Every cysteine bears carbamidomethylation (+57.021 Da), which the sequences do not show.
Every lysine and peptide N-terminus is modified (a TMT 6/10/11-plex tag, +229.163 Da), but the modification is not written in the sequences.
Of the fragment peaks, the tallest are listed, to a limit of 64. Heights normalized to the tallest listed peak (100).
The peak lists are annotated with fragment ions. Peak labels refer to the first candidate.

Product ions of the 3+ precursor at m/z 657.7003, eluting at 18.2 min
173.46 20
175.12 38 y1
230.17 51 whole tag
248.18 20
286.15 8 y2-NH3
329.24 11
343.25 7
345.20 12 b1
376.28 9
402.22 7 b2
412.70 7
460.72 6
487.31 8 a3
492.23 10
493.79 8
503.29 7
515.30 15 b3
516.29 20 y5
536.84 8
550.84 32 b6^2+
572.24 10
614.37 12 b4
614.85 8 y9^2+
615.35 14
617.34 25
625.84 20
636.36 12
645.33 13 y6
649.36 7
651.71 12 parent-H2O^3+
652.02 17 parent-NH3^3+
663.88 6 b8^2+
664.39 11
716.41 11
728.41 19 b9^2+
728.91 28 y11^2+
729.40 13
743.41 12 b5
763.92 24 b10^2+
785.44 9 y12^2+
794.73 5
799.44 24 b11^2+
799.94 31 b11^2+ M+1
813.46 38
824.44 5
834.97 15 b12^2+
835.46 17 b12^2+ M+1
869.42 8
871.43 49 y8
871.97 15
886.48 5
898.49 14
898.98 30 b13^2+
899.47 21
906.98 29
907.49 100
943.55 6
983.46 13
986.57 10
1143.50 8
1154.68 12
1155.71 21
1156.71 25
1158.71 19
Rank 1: DGIVEKPEEAAAQR
Certainty: almost certain, 99%
Molecular formula: C79[13C]8H145N21[15N]2O28 | Calculated mass: 1970.0838 Da | Error: -2.4 ppm | Explained intensity: 47% | Precursor neutral mass: 1970.079 Da

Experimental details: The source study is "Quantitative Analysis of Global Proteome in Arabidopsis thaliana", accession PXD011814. Sampled organism(s): Arabidopsis thaliana. Experimental condition: material: seedling. Proteolytic enzyme: trypsin. The instrument was Q Exactive, and the fragmentation method was HCD.